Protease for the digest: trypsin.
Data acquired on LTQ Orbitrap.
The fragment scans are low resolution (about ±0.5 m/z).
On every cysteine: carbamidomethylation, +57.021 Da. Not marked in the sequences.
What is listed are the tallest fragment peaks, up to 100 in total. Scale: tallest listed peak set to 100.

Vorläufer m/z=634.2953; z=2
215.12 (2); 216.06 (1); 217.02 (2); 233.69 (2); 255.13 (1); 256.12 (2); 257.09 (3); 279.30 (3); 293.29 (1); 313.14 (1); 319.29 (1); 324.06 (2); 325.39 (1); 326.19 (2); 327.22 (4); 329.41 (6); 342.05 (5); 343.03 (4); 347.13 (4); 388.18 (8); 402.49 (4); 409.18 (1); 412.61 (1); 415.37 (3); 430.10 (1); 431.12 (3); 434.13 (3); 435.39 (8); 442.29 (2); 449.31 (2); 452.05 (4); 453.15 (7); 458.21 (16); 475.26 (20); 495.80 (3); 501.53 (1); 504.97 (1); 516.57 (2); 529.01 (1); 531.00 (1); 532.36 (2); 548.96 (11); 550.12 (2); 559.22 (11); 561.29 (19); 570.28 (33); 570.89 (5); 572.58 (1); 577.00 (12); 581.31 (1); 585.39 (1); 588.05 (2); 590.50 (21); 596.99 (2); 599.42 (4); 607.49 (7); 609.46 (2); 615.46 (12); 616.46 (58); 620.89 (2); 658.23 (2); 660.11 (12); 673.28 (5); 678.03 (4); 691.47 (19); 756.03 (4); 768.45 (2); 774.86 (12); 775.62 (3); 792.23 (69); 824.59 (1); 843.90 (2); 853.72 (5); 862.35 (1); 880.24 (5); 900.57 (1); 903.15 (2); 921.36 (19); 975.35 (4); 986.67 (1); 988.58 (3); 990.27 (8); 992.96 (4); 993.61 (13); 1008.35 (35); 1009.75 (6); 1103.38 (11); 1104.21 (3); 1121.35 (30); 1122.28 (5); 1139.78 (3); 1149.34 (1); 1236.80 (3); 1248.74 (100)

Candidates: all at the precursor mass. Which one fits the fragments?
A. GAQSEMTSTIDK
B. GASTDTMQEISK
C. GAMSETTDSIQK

Which one? C, GAMSETTDSIQK. Matched b and y ions by option: 5 for A, 8 for B and 16 for C.

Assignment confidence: 99%
Identified fragments:
ion	m/z
y3+	388.18
y4+	475.26
y5+	590.50
y6+	691.47
y7+	792.23
y8+	921.36
y9+	1008.35
y10++	570.28
b4+	347.13
b6+	577.00
b7+	678.03
b9+	880.24
b11+	1121.35
y2-H2O+	257.09
y6-H2O+	673.28
y10-H2O++	561.29
b6-H2O+	559.22
b7-H2O+	660.11
b10-H2O+	975.35
b11-H2O+	1103.38
b5-H2O+ or y4-NH3+	458.21
b11-H2O+ isotope	1104.21
b11+ isotope	1122.28